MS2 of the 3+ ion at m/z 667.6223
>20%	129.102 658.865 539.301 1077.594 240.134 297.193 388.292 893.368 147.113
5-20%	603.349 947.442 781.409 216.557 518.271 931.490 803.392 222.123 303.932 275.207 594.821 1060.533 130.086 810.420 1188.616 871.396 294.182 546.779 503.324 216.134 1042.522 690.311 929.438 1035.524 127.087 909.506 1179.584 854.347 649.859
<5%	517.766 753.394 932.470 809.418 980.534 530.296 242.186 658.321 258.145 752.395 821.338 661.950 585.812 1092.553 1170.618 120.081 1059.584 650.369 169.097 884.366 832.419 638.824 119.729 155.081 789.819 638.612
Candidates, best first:
* SKGSSNC(cam)GGGTHGYNNEFK: 0.90
Chemical formula: C81H121N27O31S
Calculated monoisotopic mass: 1999.8443 Da
Matched intensity: 23%
Cleavages seen: 7 of 18
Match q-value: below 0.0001
Source protein: Ectonucleotide pyrophosphatase/phosphodiesterase family member 3 (Enpp3, Q6DYE8)
Protein positions: 471-489
Neutral mass: 1999.845 Da
Peak identities:
- 120.081: imm(F)
- 129.102: y1-H2O
- 130.086: y1-NH3
- 147.113: y1
- 216.134: b2
- 294.182: y2
- 638.612: y18(3+)
- 661.950: parent-NH3(3+)
- 789.819: b16(2+)
- 821.338: y15(2+)
- 854.347: b17(2+)
- 871.396: y7
- 884.366: y17-H2O(2+)
- 893.368: y17(2+)

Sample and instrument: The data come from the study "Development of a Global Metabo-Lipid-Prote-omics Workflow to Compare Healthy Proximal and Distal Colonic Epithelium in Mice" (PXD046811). The sample analysed here came from Mus musculus. Recorded for this sample: genotype: wild type; health: healthy. The protease here was trypsin. Mass spectrometer: Q Exactive HF-X. Fragmentation method: HCD.